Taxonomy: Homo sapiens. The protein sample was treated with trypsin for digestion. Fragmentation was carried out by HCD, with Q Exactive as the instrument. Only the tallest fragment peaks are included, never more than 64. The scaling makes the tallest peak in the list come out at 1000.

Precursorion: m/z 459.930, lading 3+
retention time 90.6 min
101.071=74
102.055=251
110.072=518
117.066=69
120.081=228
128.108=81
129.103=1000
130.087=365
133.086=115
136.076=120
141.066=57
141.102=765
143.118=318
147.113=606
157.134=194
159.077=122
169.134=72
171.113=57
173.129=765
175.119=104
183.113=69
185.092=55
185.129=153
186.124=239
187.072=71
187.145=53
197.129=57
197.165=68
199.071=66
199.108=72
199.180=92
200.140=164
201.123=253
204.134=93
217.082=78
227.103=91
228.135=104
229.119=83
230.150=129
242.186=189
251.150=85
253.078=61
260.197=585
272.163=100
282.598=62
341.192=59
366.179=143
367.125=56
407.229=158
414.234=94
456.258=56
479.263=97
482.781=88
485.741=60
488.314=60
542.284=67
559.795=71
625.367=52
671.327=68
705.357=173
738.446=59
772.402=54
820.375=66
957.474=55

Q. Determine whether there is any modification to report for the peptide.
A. Yes; carbamidomethylation on the N-terminus.

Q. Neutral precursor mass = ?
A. 1376.768 Da, which is the difference m/z − 1.00728 multiplied by 3.

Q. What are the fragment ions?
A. {"147.11": "y1", "260.20": "y2", "488.31": "y4", "625.37": "y5", "738.45": "y6", "482.78": "y8^2", "186.12": "b1", "414.23": "b3", "559.80": "b9^2", "129.10": "y1-H2O", "130.09": "y1-NH3", "242.19": "y2-H2O", "141.10": "b2-H2O^2", "199.11": "b3-NH3^2", "366.18": "internal HLD", "479.26": "internal LHLD", "705.36": "internal PELHLD", "102.06": "Imm-E", "110.07": "Imm-H"}

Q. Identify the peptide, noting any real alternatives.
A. [Carbamidomethyl]-KLDPELHLDIK
ID confidence: 85%